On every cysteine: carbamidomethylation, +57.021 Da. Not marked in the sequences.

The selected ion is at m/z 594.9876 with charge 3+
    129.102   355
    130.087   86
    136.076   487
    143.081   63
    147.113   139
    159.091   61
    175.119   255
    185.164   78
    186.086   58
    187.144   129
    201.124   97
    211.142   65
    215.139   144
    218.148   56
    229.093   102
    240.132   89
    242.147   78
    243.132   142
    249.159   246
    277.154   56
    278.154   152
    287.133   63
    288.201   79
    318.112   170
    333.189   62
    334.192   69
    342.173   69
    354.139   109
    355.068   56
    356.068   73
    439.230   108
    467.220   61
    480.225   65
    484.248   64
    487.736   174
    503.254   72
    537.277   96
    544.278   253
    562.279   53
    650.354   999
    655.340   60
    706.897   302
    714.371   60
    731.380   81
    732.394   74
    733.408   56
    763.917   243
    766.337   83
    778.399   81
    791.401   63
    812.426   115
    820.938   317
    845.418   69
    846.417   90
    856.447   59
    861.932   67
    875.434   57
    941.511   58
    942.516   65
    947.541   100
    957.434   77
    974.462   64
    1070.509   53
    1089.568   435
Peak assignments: y1 (175.119) | y5 (503.254) | y9 (974.462) | y9 2+ (487.736) | y10 2+ (544.278) | y12 2+ (650.354) | y13 2+ (706.897) | y14 2+ (763.917) | y15 2+ (820.938) | y16 2+ (856.447) | b2 (143.081) | b5 (484.248) | y2-NH3 (287.133) | y9-NH3 (957.434) | y10-NH3 (1070.509) | y15-NH3 2+ (812.426) | b4-NH3 (354.139) | b5-NH3 (467.220) | internal AN (186.086) | internal NN (229.093)
Suggested sequence: AANNLIVLGREEAGAER
Est. probability: 99%
Molecular formula: C74H127N25O26
Calculated monoisotopic mass: 1781.9384 Da
Precursor error: +1.4 ppm
Intensity explained: 42%
Bonds covered: 9 of 16
Protein: Protein unc-45 homolog B (Unc45b, Q8CGY6)
Position in protein: 158-174
Measured neutral mass: 1781.941 Da

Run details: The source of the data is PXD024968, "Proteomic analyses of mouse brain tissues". Taxonomy: Mus musculus. For digestion, trypsin was used. Note that the data were acquired on Q Exactive HF with HCD fragmentation.